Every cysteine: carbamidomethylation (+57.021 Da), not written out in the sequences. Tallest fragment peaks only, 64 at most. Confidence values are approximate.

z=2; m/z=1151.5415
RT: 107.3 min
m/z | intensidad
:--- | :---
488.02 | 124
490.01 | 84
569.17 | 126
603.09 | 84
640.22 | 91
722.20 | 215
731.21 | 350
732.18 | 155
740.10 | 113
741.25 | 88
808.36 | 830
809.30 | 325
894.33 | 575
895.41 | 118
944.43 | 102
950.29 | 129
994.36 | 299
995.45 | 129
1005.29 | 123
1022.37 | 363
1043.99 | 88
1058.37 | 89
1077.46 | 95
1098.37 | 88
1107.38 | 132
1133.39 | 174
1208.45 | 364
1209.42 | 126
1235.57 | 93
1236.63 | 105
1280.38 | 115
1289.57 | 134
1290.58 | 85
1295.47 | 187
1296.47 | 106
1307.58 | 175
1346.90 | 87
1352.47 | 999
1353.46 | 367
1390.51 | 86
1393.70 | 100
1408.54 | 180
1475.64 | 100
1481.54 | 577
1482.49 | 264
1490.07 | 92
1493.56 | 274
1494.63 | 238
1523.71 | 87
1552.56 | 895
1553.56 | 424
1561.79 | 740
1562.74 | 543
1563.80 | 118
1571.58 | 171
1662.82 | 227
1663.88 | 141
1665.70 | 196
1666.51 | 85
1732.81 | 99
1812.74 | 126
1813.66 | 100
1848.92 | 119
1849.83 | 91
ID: IGFGDFIAEGSWQYGADEALR - 99%
Elemental formula: C105H148N26O33; Calculated mass: 2301.0702 Da; Mass error: -0.8 ppm; Matched intensity: 53%; Bonds covered: 12 of 20; Order not shown by the fragments: I1-D5, G15-A16, E18-R21
Annotated peaks:
| m/z | ion |
|---|---|
| 488.02 | y4 |
| 490.01 | b5 |
| 603.09 | y5 |
| 722.20 | a7 |
| 731.21 | y7 |
| 894.33 | y8 |
| 895.41 | y8 13C |
| 950.29 | b9 |
| 1005.29 | y9-17 |
| 1022.37 | y9 |
| 1208.45 | y10 |
| 1209.42 | y10 13C |
| 1280.38 | b12 |
| 1295.47 | y11 |
| 1296.47 | y11 13C |
| 1352.47 | y12 |
| 1353.46 | y12 13C |
| 1390.51 | b13-18 |
| 1408.54 | b13 |
| 1481.54 | y13 |
| 1482.49 | y13 13C |
| 1552.56 | y14 |
| 1553.56 | y14 13C |
| 1571.58 | b14 |
| 1665.70 | y15 |
| 1666.51 | y15 13C |
| 1812.74 | y16 |
| 1813.66 | y16 13C |

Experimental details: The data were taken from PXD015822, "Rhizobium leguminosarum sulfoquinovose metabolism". Material from Rhizobium cf. leguminosarum was analysed. The sample: material: whole cell lysate; treatment: sulfoquinovose. Peptides were produced with trypsin as the protease. Note that the data were acquired on LTQ Orbitrap Elite with CID fragmentation. Fragment m/z values are accurate only to about 0.5.